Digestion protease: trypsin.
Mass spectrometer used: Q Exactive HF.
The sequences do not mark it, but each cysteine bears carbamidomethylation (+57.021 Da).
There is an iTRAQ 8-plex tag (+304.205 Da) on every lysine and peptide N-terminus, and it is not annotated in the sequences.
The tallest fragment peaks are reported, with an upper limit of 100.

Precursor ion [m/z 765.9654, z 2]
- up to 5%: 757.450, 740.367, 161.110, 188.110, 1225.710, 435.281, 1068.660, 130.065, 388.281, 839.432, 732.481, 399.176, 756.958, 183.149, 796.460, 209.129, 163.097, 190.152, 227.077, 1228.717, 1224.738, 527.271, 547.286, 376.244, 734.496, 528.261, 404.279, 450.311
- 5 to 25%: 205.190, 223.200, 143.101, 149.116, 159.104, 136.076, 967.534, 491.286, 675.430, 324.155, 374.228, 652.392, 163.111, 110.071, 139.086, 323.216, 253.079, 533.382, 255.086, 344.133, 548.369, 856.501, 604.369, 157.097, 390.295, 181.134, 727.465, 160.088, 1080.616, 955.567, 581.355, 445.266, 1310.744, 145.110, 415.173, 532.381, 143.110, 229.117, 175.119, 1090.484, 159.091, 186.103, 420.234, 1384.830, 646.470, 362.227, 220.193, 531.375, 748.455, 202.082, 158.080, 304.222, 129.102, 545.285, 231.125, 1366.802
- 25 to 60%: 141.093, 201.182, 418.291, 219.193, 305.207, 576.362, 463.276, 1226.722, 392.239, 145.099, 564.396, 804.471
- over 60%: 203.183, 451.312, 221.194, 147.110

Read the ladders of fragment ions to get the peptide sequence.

The precursor, m/z 765.9654 with charge state 2+, has neutral mass 1529.916 Da.

In the y series, reading runs from the C-terminus and begins at water plus a proton (19.018):
y1 451.312: +432.294 = K(+304.21)
y2 564.396: +113.084 = L/I
y3 727.465: +163.069 = Y
y4 856.501: +129.036 = E
y5 955.567: +99.066 = V
y6 1068.660: +113.093 = L/I
From the final y ion to the full peptide (MH+): 462.26 = a gap consistent with A + S, or G + T, after taking off the terminal +304.21

b series read N-terminus first; origin at a proton (1.007):
b1 392.239: +391.232 = S with the terminal +304.21
b2 463.276: +71.037 = A
b3 576.362: +113.086 = L/I
b4 675.430: +99.068 = V
b5 804.471: +129.041 = E
b6 967.534: +163.063 = Y
b7 1080.616: +113.082 = L/I
From the last b ion to the whole peptide (MH+, less water): 432.30 = K(+304.21)

The sequence assigned to this spectrum is SAIVEYIK, and its computed mass is 1529.928 Da. These steps cannot tell L from I.

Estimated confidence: confident
Fragment ions:
m/z 451.312: y1
m/z 576.362: b3
m/z 463.276: b2
m/z 392.239: b1
m/z 564.396: y2
m/z 804.471: b5
m/z 136.076: imm. Y
m/z 967.534: b6
m/z 675.430: b4
m/z 548.369: a3
m/z 856.501: y4
m/z 727.465: y3
m/z 1080.616: b7
m/z 955.567: y5
m/z 445.266: b2-18
m/z 420.234: y4-17^2
m/z 757.450: parent-17^2
m/z 435.281: a2
m/z 1068.660: y6
m/z 756.958: parent-18^2